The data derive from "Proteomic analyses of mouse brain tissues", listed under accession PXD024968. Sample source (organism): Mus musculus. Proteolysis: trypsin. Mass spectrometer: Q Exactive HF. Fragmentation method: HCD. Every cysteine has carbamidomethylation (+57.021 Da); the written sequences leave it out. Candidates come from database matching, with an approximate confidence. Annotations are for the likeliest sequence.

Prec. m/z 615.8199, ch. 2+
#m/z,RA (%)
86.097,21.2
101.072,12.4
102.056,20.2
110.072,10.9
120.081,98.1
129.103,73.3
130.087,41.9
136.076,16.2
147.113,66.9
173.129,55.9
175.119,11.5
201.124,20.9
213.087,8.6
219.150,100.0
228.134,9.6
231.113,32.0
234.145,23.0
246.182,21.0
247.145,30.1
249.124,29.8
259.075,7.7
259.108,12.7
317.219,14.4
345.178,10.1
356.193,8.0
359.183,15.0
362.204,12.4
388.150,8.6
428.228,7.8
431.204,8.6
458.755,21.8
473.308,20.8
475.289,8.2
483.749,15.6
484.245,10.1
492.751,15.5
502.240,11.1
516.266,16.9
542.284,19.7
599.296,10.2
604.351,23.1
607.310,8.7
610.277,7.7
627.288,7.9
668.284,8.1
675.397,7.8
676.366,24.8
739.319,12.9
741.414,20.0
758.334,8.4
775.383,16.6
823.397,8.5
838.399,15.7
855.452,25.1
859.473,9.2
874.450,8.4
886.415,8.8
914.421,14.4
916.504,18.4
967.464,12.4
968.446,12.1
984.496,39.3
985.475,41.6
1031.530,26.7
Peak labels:
ion	m/z
Imm-E	102.056
Imm-H	110.072
Imm-F	120.081
y1-18	129.103
y1-17	130.087
y1	147.113
a2	219.150
internal GVA	228.134
y2	246.182
b2	247.145
y3	317.219
y8^2	428.228
y5	473.308
y9-18^2	483.749
y9^2	492.751
y10^2	542.284
a5	599.296
y6	604.351
prec-17^2	607.310
b5	627.288
y7	741.414
b6	758.334
y8	855.452
b8	914.421
y9	984.496
Suggested sequence: FVENHMGVAVK, probability 0.99
PTMs: none; Share of listed intensity explained: 54%; Bond coverage: 9 of 10; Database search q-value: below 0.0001; Protein match: Adenylosuccinate synthetase isozyme 1 (Adss1, P28650); Measured neutral mass: 1229.625 Da
Probable co-eluting peptide: EFEM(ox)SNLQSK, charge 2, m/z 614.78; its peaks: y2 234.145, y3 362.204, y4 475.289, y6 676.366, y7 823.397